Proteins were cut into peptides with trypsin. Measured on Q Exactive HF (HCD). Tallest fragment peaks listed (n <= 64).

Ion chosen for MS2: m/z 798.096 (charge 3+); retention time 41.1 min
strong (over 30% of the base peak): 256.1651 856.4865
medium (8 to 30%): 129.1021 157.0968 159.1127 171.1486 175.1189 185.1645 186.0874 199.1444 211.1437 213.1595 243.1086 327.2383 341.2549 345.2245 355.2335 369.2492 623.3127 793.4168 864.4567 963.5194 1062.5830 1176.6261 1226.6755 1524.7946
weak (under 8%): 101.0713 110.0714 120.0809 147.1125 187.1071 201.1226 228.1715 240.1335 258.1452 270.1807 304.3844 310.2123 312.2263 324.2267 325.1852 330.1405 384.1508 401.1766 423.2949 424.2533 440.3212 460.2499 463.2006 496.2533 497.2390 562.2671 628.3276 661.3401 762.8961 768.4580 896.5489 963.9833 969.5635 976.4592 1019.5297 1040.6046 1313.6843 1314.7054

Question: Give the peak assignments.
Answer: 175.1189 -> y1 +R | 345.2245 -> y3 +AV | 460.2499 -> y4 +D | 623.3127 -> y5 +Y | 793.4168 -> y7 +GI | 864.4567 -> y8 +A | 963.5194 -> y9 +V | 1062.5830 -> y10 +V | 1176.6261 -> y11 +N | 1313.6843 -> y12 +H | 1524.7946 -> y15 +PGG | 762.8961 -> y15²⁺ | 1019.5297 -> y21²⁺ | 157.0968 -> b2 +VG | 256.1651 -> b3 +V | 355.2335 -> b4 +V | 129.1021 -> a2 | 228.1715 -> a3 | 327.2383 -> a4 | 171.1486 -> internal-VV-CO | 185.1645 -> internal-VL-CO | 186.0874 -> internal-GQ | 199.1444 -> internal-VV | 201.1226 -> internal-LS | 213.1595 -> internal-VL | 240.1335 -> internal-LSG-H2O | 243.1086 -> internal-GGQ | 258.1452 -> internal-LSG | 270.1807 -> internal-VVA | 312.2263 -> internal-VVL | 330.1405 -> internal-SGGQ | 369.2492 -> internal-GVVL | 463.2006 -> internal-PGGHN | 101.0713 -> imm Q | 110.0714 -> imm H

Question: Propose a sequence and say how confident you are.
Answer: VGVVLSGGQAPGGHNVVAGIYDAVR
Estimated confidence: 0.99

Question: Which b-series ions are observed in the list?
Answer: b2, b3 and b4.

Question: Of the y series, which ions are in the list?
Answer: y1, y3, y4, y5, y7, y8, y9, y10, y11, y12, y15 and y21.